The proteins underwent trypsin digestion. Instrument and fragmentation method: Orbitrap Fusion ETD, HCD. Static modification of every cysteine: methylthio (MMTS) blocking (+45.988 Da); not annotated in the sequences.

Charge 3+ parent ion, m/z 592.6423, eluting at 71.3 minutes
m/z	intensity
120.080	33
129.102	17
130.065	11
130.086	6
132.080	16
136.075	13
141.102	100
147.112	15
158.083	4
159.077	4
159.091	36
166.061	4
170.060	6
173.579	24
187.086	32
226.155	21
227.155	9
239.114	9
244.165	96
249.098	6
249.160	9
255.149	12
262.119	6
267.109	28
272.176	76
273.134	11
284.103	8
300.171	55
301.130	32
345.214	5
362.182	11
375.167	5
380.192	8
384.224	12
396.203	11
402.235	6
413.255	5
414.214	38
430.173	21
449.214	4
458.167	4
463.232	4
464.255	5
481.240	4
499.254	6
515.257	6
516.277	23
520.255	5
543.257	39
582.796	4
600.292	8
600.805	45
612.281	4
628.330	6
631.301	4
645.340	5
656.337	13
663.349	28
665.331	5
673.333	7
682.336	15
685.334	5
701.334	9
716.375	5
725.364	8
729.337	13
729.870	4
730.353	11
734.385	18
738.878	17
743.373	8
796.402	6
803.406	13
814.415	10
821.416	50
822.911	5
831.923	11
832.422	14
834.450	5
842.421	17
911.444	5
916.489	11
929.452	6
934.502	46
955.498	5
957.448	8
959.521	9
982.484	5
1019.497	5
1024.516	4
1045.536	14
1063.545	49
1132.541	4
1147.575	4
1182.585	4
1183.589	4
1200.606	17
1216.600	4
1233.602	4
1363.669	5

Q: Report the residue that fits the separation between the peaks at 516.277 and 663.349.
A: The separation is 147.072, consistent with phenylalanine (F) at residue mass 147.068.

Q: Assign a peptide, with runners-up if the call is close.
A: LWLYHELSAFNGTPK
Posterior probability: 99%

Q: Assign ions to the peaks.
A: {"120.080": "Imm-F", "129.102": "y1-H2O", "130.086": "y1-NH3", "136.075": "Imm-Y", "147.112": "y1", "159.077": "internal SA", "159.091": "Imm-W", "226.155": "y2-H2O", "239.114": "internal HE-CO", "244.165": "y2", "249.098": "internal HE-H2O", "262.119": "internal FN", "267.109": "internal HE", "272.176": "a2", "273.134": "internal YH-CO", "300.171": "b2", "301.130": "internal YH", "345.214": "y3", "362.182": "internal HEL-H2O", "380.192": "internal HEL", "384.224": "y4-H2O", "402.235": "y4", "413.255": "b3", "414.214": "internal LYH", "430.173": "internal YHE", "463.232": "internal WLY", "499.254": "y5-NH3", "516.277": "y5", "543.257": "internal LYHE", "600.292": "internal WLYH", "600.805": "y11^2", "645.340": "y6-H2O", "663.349": "y6", "673.333": "y12-H2O^2", "682.336": "y12^2", "716.375": "y7-H2O", "729.870": "y13-H2O^2", "734.385": "y7", "738.878": "y13^2", "803.406": "y8-H2O", "821.416": "y8", "822.911": "y14-H2O^2", "831.923": "y14^2", "832.422": "y14^2 M+1", "842.421": "b6", "916.489": "y9-H2O", "934.502": "y9", "955.498": "b7", "1045.536": "y10-H2O", "1063.545": "y10", "1182.585": "y11-H2O", "1183.589": "y11-H2O M+1", "1200.606": "y11", "1363.669": "y12"}